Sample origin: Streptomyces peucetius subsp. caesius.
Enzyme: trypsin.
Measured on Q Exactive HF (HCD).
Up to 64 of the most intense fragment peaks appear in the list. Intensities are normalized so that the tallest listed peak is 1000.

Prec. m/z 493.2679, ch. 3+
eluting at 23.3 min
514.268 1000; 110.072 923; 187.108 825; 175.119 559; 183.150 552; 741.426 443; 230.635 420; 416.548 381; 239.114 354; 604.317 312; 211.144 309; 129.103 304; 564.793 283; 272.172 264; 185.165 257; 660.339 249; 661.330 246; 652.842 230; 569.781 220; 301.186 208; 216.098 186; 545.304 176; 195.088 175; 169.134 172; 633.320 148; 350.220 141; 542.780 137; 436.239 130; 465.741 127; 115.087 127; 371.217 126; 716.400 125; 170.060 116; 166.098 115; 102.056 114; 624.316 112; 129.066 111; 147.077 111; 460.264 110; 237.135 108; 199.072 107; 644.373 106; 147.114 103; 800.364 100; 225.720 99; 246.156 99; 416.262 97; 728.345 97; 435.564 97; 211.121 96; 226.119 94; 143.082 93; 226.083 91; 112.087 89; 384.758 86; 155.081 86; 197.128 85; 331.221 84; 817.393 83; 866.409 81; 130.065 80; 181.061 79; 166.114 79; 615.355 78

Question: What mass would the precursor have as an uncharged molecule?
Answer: From (m/z − 1.00728) × 3 we get 1476.782 Da.

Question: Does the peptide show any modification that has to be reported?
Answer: The answer is no.

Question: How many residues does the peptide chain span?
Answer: 14 residues in total.

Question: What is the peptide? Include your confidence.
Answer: LVHTPLAGGGDERR
P(correct): 0.99
Not ruled out: none

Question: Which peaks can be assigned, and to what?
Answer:
| m/z | ion |
|---|---|
| 175.119 | y1 |
| 331.221 | y2 |
| 166.114 | y2^2 |
| 460.264 | y3 |
| 230.635 | y3^2 |
| 817.393 | y8 |
| 465.741 | y9^2 |
| 514.268 | y10^2 |
| 564.793 | y11^2 |
| 633.320 | y12^2 |
| 350.220 | b3 |
| 728.345 | y7-H2O |
| 800.364 | y8-NH3 |
| 624.316 | y12-H2O^2 |
| 185.165 | a2 |
| 102.056 | imm. E |
| 110.072 | imm. H |
| 112.087 | imm. R-NH3 |

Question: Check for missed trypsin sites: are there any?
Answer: The chain stayed uncut after R13, which makes 1.